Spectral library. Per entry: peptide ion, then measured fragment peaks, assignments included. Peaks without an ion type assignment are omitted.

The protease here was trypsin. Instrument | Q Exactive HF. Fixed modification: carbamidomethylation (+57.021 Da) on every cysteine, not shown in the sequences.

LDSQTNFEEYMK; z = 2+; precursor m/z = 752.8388
104.053[11] "immonium M"
120.081[21] "immonium F"
129.103[40] "y1-H2O+"
130.087[33] "y1-NH3+"
136.076[39] "immonium Y"
147.113[62] "y1+"
198.088[11] "int(SQ-H2O)"
201.124[64] "a2+"
203.066[13] "int(DS)"
216.098[59] "int(SQ)"
229.119[100] "b2+"
259.092[9] "int(EE)"
262.119[7] "int(NF)"
277.119[8] "int(FE)"
278.153[43] "y2+"
293.115[7] "int(EY)"
298.139[9] "b3-H2O+"
299.137[8] "int(SQT-H2O)"
313.115[11] "int(DSQ-H2O)"
316.148[11] "b3+"
317.146[10] "int(SQT)"
331.126[7] "int(DSQ)"
406.161[10] "int(FEE)"
422.157[8] "int(EEY)"
426.197[7] "b4-H2O+"
441.218[48] "y3+"
520.205[9] "int(NFEE)"
552.250[11] "y4-H2O+"
570.261[38] "y4+"
630.271[7] "y10-NH3++"
681.296[8] "y5-H2O+"
699.303[33] "y5+"
846.372[31] "y6+"
960.415[38] "y7+"
1061.463[62] "y8+"
1172.502[13] "y9-NH3+"
1276.554[17] "y10+"
1277.559[18] "y10+ isotope"
1391.586[14] "y11+"
1392.586[15] "y11+ isotope"
Probability correct: 99%